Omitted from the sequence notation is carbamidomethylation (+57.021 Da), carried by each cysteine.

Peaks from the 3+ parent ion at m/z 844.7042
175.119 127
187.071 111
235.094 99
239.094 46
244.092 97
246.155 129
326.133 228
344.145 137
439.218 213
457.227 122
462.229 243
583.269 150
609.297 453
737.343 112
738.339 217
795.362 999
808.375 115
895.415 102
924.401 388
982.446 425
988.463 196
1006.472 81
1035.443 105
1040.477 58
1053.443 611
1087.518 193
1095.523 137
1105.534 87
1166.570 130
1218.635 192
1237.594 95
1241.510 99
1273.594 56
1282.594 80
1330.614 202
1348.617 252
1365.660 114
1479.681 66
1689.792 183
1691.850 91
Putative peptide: WAFVHW(ox)YVGEGMEEGEFSEAR, probability 35% or W(ox)AFVHWYVGEGMEEGEFSEAR, probability 35% or WAFVH(ox)WYVGEGMEEGEFSEAR, probability 15% or WAFVHWYVGEGM(ox)EEGEFSEAR, probability 10%
These differ only in where the modification sits.
Assignments (best match):
mz,ion
175.119,y1+
187.071,int. GE
244.092,int. GEG
246.155,y2+
462.229,y4+
609.297,y5+
738.339,y6+
795.362,y7+
924.401,y8+
1035.443,y9-H2O+
1053.443,y9+
1087.518,b8-H2O+
1105.534,b8+
1241.510,y11+
1273.594,b10-H2O+
1330.614,b11-H2O+
1348.617,b11+

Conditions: The sample was prepared from Homo sapiens. The sample: material: kidney glomeruli (laser-microdissected, FFPE biopsy); clinical group: membranous nephropathy. Proteins were digested with trypsin. The instrument in this experiment was Q Exactive.